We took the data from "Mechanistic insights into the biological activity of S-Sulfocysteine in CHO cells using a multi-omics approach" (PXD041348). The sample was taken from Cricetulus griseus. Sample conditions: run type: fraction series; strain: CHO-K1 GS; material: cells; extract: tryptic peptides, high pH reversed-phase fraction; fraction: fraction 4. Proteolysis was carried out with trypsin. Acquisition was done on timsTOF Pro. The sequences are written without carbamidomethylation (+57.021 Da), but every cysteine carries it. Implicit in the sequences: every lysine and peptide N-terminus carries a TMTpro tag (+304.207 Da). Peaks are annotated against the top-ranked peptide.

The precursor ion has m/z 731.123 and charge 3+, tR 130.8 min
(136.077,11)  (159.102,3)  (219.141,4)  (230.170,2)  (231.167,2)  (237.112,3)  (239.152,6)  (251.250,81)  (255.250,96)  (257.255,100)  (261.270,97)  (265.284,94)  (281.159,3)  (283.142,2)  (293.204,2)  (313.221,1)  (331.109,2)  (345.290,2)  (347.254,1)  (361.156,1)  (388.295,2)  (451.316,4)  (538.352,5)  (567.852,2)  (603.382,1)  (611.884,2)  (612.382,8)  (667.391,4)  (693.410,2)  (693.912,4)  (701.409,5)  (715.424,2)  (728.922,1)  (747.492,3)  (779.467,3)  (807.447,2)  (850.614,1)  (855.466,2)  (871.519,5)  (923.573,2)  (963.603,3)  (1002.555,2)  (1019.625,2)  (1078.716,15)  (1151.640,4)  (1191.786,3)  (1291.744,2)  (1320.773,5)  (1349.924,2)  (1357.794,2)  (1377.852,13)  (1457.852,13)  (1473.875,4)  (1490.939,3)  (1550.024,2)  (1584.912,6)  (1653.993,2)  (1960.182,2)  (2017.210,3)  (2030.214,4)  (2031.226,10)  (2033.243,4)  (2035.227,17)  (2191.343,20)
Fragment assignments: 136.077 [immonium Y]; 451.316 [y1]; 538.352 [y2]; 701.409 [y3]; 850.614 [b2]; 871.519 [y5]; 1078.716 [b4]; 1191.786 [b5]; 1377.852 [b7]; 1490.939 [b8]; 1653.993 [b9]; 2191.343 [precursor]
Suggested sequence: KLLDIEGLYSK
Match probability: 90%
Alternative assignments: -
Calculated monoisotopic mass: 2190.3445 Da
Matched intensity: 12%
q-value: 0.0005
Measured neutral mass: 2190.347 Da
Order not fixed by the main ion series: K1-L2, L3-D4